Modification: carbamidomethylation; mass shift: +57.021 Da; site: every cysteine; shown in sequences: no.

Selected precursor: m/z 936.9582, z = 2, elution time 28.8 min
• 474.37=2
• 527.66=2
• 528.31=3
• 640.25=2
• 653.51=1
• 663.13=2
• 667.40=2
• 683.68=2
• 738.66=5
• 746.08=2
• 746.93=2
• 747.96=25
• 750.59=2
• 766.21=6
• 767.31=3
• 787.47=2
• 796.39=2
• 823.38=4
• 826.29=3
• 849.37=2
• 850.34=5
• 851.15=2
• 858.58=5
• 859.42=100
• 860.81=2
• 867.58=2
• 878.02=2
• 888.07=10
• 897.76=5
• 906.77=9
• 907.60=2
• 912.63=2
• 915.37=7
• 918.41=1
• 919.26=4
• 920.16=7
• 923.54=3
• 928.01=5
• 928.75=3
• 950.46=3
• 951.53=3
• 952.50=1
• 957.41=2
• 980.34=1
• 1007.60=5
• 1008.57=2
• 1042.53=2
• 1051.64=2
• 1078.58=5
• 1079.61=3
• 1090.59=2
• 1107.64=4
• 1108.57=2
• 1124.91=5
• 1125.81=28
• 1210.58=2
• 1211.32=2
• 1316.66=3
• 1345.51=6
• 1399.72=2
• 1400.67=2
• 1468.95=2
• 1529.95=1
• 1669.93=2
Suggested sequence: no confident match
Precursor neutral mass: 1871.902 Da

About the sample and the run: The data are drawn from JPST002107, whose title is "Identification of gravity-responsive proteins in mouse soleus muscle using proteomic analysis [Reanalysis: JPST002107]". This one is from Mus musculus. Conditions of this sample: strain: C57BL/6J; material: soleus muscle; treatment: hypergravity. The protease used was trypsin. Analysis was carried out on LTQ Orbitrap Elite. Fragments were measured at unit resolution, so match them within 0.5 m/z.